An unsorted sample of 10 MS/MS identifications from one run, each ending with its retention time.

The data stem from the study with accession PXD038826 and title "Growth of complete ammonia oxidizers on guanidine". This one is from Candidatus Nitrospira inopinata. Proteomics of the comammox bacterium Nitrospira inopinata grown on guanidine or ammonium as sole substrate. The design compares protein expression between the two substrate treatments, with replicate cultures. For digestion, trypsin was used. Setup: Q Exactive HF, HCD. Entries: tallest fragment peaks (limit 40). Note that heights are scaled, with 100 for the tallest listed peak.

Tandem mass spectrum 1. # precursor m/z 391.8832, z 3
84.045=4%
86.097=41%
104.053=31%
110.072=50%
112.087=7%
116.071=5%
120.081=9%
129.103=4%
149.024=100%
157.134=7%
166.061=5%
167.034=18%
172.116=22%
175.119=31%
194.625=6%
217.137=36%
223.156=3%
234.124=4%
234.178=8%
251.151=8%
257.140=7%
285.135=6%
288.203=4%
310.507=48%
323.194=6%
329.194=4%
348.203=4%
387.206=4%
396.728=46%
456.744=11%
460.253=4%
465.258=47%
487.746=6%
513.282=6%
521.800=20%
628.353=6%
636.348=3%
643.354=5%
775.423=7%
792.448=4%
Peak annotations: Imm-L/I at 86.097 | Imm-M at 104.053 | Imm-H at 110.072 | Imm-R-NH3 at 112.087 | Imm-F at 120.081 | y1 at 175.119 | a2 at 217.137 | int LH-CO at 223.156 | int LH at 251.151 | int HF-CO at 257.140 | int HF at 285.135 | y7+++ at 310.507 | y5++ at 323.194 | y8+++ at 348.203 | y6++ at 396.728 | y7-NH3++ at 456.744 | y7++ at 465.258 | y8-NH3++ at 513.282 | y8++ at 521.800 | y5-NH3 at 628.353 | y6-NH3 at 775.423 | y6 at 792.448
ID: MLHFNSLRR (high, 99%)
Eluted at 17.6 min

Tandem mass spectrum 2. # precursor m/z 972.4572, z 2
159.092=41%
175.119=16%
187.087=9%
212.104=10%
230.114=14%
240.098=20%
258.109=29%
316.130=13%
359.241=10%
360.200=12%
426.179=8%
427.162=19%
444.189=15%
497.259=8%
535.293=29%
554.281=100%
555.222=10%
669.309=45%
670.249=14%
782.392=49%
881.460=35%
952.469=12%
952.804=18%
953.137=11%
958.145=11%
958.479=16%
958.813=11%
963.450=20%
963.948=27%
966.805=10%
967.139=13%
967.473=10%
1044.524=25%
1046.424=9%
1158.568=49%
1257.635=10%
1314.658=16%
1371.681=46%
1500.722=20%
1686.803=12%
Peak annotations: Imm-W at 159.092 | y1 at 175.119 | a2 at 230.114 | b2-H2O at 240.098 | b2 at 258.109 | int EW at 316.130 | y3 at 360.200 | b3-H2O at 426.179 | b3-NH3 at 427.162 | b3 at 444.189 | y4 at 497.259 | y5 at 554.281 | b4-H2O at 555.222 | y6 at 669.309 | b6-NH3 at 670.249 | y7 at 782.392 | y8 at 881.460 | prec-H2O++ at 963.450 | prec-NH3++ at 963.948 | y9 at 1044.524 | b9-NH3 at 1046.424 | y10 at 1158.568 | y11 at 1257.635 | y12 at 1314.658 | y13 at 1371.681 | y14 at 1500.722 | y15 at 1686.803
ID: QEWEGGVNYVIDGHNAR (high, 99%)
Eluted at 33.3 min

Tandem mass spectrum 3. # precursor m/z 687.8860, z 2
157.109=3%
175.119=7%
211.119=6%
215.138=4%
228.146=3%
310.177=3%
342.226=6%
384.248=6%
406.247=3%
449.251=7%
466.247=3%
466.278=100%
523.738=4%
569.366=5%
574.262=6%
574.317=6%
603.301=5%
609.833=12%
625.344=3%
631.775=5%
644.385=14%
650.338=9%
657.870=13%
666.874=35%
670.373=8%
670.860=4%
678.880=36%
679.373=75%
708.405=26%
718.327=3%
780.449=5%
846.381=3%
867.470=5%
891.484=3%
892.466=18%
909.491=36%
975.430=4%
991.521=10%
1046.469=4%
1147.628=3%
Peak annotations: y1-H2O at 157.109 | y1 at 175.119 | b2-NH3 at 211.119 | b2 at 228.146 | b3 at 384.248 | y4-NH3 at 449.251 | y4 at 466.278 | y10++ at 574.317 | b6-NH3 at 650.338 | prec-H2O++ at 678.880 | prec-NH3++ at 679.373 | y6 at 708.405 | b7 at 780.449 | b8-H2O at 891.484 | b8-NH3 at 892.466 | b8 at 909.491 | y9 at 991.521 | y10 at 1147.628
ID: ARRPADLEPPPR (high, 99%)
Likely also present: IDTAEQDHYAGR (2+, m/z 688.32): y5 at 603.301 | y6 at 718.327 | y7 at 846.381 | y8 at 975.430 | y9 at 1046.469
Eluted at 12.3 min

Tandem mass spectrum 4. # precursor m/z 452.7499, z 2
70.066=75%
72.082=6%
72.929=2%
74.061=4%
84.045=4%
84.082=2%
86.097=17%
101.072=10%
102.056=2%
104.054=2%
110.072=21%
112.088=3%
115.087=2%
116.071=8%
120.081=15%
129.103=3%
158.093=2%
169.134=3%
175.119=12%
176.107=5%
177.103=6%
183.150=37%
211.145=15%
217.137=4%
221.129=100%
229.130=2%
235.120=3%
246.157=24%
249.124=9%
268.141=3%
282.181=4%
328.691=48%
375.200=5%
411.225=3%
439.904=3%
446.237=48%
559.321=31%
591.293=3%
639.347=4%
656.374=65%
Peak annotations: Imm-P at 70.066 | a1 at 74.061 | Imm-E-H2O at 84.045 | Imm-L/I at 86.097 | Imm-E at 102.056 | Imm-R-NH3 at 112.088 | Imm-F at 120.081 | y1-NH3 at 158.093 | y1 at 175.119 | int PL-CO at 183.150 | int PL at 211.145 | a2 at 221.129 | y2-NH3 at 229.130 | y2 at 246.157 | b2 at 249.124 | int PLA at 282.181 | y6++ at 328.691 | y3 at 375.200 | int PLAE at 411.225 | y4 at 446.237 | y5 at 559.321 | y6-NH3 at 639.347 | y6 at 656.374
ID: TFPLAEAR (high, 99%)
Eluted at 24.5 min

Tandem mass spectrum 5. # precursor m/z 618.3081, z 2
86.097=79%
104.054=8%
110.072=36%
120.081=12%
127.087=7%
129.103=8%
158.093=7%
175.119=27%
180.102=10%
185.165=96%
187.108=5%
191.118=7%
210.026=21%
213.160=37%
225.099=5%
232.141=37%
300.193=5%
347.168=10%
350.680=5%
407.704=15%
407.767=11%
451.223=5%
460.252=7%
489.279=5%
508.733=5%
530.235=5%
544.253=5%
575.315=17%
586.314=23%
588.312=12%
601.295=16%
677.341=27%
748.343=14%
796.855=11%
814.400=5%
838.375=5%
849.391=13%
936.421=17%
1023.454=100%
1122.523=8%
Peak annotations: Imm-L/I at 86.097 | y1-NH3 at 158.093 | y1 at 175.119 | a2 at 185.165 | int VS at 187.108 | b2 at 213.160 | y2 at 232.141 | b3 at 300.193 | y3 at 347.168 | y4 at 460.252 | y5 at 588.312 | y6 at 748.343 | y7 at 849.391 | y8 at 936.421 | y9 at 1023.454 | y10 at 1122.523
ID: IVSSTC[Carbamidomethyl]QIDGR (high, 99%)
Eluted at 15.5 min

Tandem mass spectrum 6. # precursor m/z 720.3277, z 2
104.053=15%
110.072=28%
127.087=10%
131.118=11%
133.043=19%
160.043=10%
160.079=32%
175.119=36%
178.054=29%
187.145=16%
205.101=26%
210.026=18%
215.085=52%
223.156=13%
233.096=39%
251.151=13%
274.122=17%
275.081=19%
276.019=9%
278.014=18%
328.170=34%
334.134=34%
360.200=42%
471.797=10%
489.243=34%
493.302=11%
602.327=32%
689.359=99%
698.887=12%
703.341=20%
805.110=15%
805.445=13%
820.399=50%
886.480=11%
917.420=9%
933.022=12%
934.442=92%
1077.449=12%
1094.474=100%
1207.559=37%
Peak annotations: Imm-M at 104.053 | Imm-C(cam) at 133.043 | y1 at 175.119 | a2 at 205.101 | b2-H2O at 215.085 | b2 at 233.096 | int LC[Carbamidomethyl] at 274.122 | int C[Carbamidomethyl]N at 275.081 | b3-H2O at 328.170 | y4 at 360.200 | y5 at 489.243 | y6 at 602.327 | y7 at 689.359 | y8 at 820.399 | y9-NH3 at 917.420 | y9 at 934.442 | y10-NH3 at 1077.449 | y10 at 1094.474 | y11 at 1207.559
ID: MTLC[Carbamidomethyl]NMSIEGGAR (high, 99%)
Eluted at 33.3 min

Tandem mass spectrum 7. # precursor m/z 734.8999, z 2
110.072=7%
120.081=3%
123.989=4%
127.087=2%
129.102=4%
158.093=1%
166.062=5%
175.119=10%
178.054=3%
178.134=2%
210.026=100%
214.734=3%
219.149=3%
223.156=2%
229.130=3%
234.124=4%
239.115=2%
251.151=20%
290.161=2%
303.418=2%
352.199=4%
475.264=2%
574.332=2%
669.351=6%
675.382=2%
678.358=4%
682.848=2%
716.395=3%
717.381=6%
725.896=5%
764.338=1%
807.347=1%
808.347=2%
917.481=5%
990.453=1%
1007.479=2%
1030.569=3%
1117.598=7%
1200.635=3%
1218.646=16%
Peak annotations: Imm-H at 110.072 | y1-NH3 at 158.093 | y1 at 175.119 | a2 at 223.156 | b2 at 251.151 | b3 at 352.199 | y5 at 475.264 | y6 at 574.332 | y13-H2O++ at 669.351 | y7 at 675.382 | y13++ at 678.358 | prec-H2O++ at 725.896 | y9 at 917.481 | y10 at 1030.569 | y11 at 1117.598 | y12-H2O at 1200.635 | y12 at 1218.646
ID: LHTSLNQTVAATGR (high, 99%)
Eluted at 16.9 min

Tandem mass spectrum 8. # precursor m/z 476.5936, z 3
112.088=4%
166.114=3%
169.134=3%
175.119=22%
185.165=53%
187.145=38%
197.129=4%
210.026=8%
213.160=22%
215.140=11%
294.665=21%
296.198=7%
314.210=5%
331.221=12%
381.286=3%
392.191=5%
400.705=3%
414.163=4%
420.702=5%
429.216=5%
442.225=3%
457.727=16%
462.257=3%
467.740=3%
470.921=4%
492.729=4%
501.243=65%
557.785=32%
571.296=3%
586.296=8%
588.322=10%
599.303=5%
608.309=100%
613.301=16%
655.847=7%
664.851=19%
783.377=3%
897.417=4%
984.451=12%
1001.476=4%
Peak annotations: Imm-R-NH3 at 112.088 | y2++ at 166.114 | y1 at 175.119 | a2 at 185.165 | int LT-CO at 187.145 | int LT-H2O at 197.129 | b2 at 213.160 | int LT at 215.140 | y4++ at 294.665 | b3-H2O at 296.198 | b3 at 314.210 | y2 at 331.221 | y6-NH3++ at 392.191 | y6++ at 400.705 | y7-NH3++ at 420.702 | y7++ at 429.216 | y8++ at 457.727 | prec-NH3+++ at 470.921 | y9-NH3++ at 492.729 | y9++ at 501.243 | y10++ at 557.785 | y4-NH3 at 571.296 | y4 at 588.322 | y11-H2O++ at 599.303 | y11++ at 608.309 | y12-H2O++ at 655.847 | y12++ at 664.851 | y6-NH3 at 783.377 | y8-NH3 at 897.417 | y9-NH3 at 984.451 | y9 at 1001.476
ID: VLTISGGPDQERR (high, 99%)
Eluted at 17.1 min

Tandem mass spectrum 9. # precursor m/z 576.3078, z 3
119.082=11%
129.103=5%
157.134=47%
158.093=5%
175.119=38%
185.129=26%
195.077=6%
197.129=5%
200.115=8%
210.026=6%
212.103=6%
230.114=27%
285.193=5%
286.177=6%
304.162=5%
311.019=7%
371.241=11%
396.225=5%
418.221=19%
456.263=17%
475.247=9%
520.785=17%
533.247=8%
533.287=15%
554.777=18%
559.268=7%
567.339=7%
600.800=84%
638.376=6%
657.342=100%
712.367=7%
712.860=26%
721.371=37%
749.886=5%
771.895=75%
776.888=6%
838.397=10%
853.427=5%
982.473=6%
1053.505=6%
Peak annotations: a2 at 157.134 | y1-NH3 at 158.093 | y1 at 175.119 | b2 at 185.129 | int PV at 197.129 | int TQ-H2O at 212.103 | int TQ at 230.114 | b3 at 286.177 | y3 at 371.241 | b4-H2O at 396.225 | y8++ at 456.263 | y9++ at 520.785 | y5-NH3 at 567.339 | y10++ at 600.800 | y6-NH3 at 638.376 | y11++ at 657.342 | y12-H2O++ at 712.367 | y12-NH3++ at 712.860 | y12++ at 721.371 | y13++ at 771.895
ID: ALTQLC[Carbamidomethyl]EQQAGRPVR (high, 99%)
Eluted at 18.4 min

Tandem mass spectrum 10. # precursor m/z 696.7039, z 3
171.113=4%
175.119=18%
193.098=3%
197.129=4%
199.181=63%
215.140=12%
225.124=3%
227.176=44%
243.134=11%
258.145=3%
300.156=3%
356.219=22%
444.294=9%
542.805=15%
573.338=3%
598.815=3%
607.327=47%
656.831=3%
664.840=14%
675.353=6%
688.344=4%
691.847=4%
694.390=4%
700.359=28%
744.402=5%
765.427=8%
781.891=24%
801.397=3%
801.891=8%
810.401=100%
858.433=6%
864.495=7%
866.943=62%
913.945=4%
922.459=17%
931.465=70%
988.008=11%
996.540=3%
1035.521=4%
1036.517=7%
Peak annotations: int LG at 171.113 | y1 at 175.119 | a2 at 199.181 | int LE-CO at 215.140 | int LE-H2O at 225.124 | b2 at 227.176 | int LE at 243.134 | int ELG at 300.156 | b3 at 356.219 | y4 at 444.294 | y9++ at 542.805 | y5 at 573.338 | y10-NH3++ at 598.815 | y10++ at 607.327 | y11++ at 664.840 | y12-NH3++ at 691.847 | y12++ at 700.359 | y13++ at 781.891 | y14-H2O++ at 801.397 | y14-NH3++ at 801.891 | y14++ at 810.401 | y15-NH3++ at 858.433 | y15++ at 866.943 | y16-H2O++ at 922.459 | y16++ at 931.465 | y17++ at 988.008 | y8-NH3 at 996.540
ID: LLELGYADEAHFREVGLR (high, 99%)
Eluted at 41.8 min